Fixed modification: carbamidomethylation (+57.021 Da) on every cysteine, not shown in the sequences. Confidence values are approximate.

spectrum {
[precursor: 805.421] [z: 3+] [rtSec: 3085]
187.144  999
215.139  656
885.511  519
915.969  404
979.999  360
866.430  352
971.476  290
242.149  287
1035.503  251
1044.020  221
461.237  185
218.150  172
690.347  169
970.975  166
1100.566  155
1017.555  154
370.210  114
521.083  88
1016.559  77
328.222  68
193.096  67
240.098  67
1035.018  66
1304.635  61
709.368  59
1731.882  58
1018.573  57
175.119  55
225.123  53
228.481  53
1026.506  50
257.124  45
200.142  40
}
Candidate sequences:
#1 TIIQQVNAELTGERTALDNEAK [90%]
Formula: C101H172N30O38 | Calculated monoisotopic mass: 2413.2449 Da | Bonds covered: 9 of 21 | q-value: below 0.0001 | From protein: OmpH-like outer membrane protein (CCNA_01991, A0A0H3C992) | Protein's organism: Caulobacter vibrioides | Order not fixed by the main ion series: T1-I2, N7-E9, T11-D18, N19-E20, A21-K22
Ion assignments:
187.144	a2
215.139	b2
915.969	y17^2+
979.999	y18^2+
866.430	y16^2+
971.476	y18-NH3^2+
242.149	internal IQ
1035.503	y19-NH3^2+
1044.020	y19^2+
461.237	y4
218.150	y2
970.975	y18-H2O^2+
1100.566	y20^2+
370.210	internal IQQ
328.222	b3
1035.018	y19-H2O^2+
1304.635	y12
709.368	y13^2+
257.124	internal QQ
200.142	y2-H2O

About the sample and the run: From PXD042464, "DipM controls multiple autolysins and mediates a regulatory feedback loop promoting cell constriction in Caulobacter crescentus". The sample originates from Caulobacter vibrioides. Recorded for this sample: strain: NA1000 derivative; material: cells; extract: anti-FLAG co-immunoprecipitation after formaldehyde crosslinking. The protein sample was treated with trypsin for digestion. The peptide ions were fragmented by HCD; the mass spectrometer was Q Exactive Plus.